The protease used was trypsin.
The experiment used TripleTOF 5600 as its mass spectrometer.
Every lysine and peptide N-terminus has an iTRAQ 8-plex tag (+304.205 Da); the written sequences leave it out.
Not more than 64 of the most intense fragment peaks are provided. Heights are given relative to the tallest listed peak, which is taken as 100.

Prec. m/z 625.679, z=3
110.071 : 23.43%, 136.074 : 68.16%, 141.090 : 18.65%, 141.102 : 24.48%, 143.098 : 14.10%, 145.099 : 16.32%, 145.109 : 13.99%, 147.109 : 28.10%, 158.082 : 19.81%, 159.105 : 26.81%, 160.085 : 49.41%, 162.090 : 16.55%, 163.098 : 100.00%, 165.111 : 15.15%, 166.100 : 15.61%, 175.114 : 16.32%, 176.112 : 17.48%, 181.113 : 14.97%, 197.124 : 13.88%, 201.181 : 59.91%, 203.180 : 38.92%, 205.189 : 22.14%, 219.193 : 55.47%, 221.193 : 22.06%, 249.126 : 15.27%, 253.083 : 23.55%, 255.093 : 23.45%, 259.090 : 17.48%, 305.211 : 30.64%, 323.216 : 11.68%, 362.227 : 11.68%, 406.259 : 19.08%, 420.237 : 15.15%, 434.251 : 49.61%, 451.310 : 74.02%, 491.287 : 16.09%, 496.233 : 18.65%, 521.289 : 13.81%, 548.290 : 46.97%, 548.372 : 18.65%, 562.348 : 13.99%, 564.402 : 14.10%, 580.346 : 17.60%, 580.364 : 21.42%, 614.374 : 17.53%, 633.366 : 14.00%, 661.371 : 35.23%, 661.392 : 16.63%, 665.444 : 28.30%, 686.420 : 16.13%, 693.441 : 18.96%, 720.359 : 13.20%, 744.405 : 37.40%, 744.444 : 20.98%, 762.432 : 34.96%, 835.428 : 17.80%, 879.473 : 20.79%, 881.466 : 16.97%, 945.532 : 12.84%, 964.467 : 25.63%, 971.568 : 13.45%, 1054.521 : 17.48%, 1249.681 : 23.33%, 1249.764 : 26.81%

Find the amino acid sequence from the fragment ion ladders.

From precursor m/z 625.679 and charge 3+, the neutral mass comes to 1874.015 Da.

With water plus a proton (19.018) as the starting point, the y ladder from the C-terminus reads:
y1 451.310: +432.292 = K(+304.21)
y2 580.364: +129.054 = E
y3 693.441: +113.077 = L/I
Subtracting the last y ion from MH+: 1181.58 = a gap, left open

b ladder, read from the N-terminal end, beginning with a proton (1.007):
b1 434.251: +433.244 = E with the terminal +304.21
b2 548.290: +114.039 = N
b3 661.392: +113.102 = L/I
b4 762.432: +101.040 = T
b6 1054.521: +292.089 = a gap that may be E + Y (this step gives no order)

The complement of y 693.441 lies 128.07 from b 1054.521: Q

Partial sequence: ENLT<292.089>QLEK. I and L are not distinguished.

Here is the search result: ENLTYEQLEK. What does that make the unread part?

The gap of 292.089 is YE, calculated 292.106.
The peptide's calculated mass is 1874.025 Da.

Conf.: 99%
Marked peaks: 136.074 Imm-Y, 305.211 whole tag, 406.259 a1, 434.251 b1, 451.310 y1, 548.290 b2, 562.348 y2-H2O, 580.364 y2, 661.392 b3, 693.441 y3, 744.405 b4-H2O, 762.432 b4, 1054.521 b6